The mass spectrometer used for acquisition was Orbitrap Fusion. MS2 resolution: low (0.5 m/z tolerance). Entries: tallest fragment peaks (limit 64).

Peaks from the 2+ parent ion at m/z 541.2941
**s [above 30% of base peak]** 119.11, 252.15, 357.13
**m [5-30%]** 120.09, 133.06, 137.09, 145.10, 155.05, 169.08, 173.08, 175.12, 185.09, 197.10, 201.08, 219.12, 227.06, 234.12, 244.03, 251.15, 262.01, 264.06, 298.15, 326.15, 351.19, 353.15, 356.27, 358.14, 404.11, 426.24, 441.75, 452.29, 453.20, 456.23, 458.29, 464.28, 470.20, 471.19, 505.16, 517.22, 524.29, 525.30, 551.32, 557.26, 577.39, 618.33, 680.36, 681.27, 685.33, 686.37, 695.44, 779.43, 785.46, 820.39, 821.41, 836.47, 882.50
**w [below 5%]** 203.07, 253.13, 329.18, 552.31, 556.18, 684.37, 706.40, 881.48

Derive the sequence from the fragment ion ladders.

The precursor ion at m/z 541.2941 carries charge 2+, so its neutral mass is 1080.574 Da.

y ions, from the C-terminus, starting at water plus a proton (19.018):
y? 155.05: +136.03 = a stretch that the mass alone does not identify
y? 252.15: +97.10 = P
y? 351.19: +99.04 = V
y? 464.28: +113.09 = L/I
y? 577.39: +113.11 = L/I
y? 706.40: +129.01 = E
y? 820.39: +113.99 = N
Gap from the last y ion to MH+: 261.19 = a gap consistent with C(+57.02) + T, or F + N, or M(+15.99) + N

Reading the b ions from the N-terminus, with a proton (1.007) as the start:
b2 262.01: +261.00 = a gap consistent with C(+57.02) + T, or F + N, or M(+15.99) + N
b4 505.16: +243.15 = a gap consistent with D + K/Q, or E + N, or G + W, or R + S
b5 618.33: +113.17 = L/I

What the steps support is <261.00>NELLVP<136.03>; they leave the rest open. I and L are not distinguished.

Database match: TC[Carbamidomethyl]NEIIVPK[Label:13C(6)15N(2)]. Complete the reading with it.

- TC[Carbamidomethyl]: calculated 261.078, observed 261.00
- K[Label:13C(6)15N(2)]: calculated 136.109, observed 136.03
The peptide's calculated mass is 1080.573 Da.

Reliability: very high
Peak labels:
- 155.05: y_1
- 252.15: y_2
- 351.19: y_3
- 464.28: y_4
- 577.39: y_5
- 706.40: y_6
- 820.39: y_7
- 262.01: b_2
- 505.16: b_4
- 618.33: b_5
- 137.09: y_1-H2O
- 244.03: b_2-H2O
- 234.12: y_2-H2O or a_2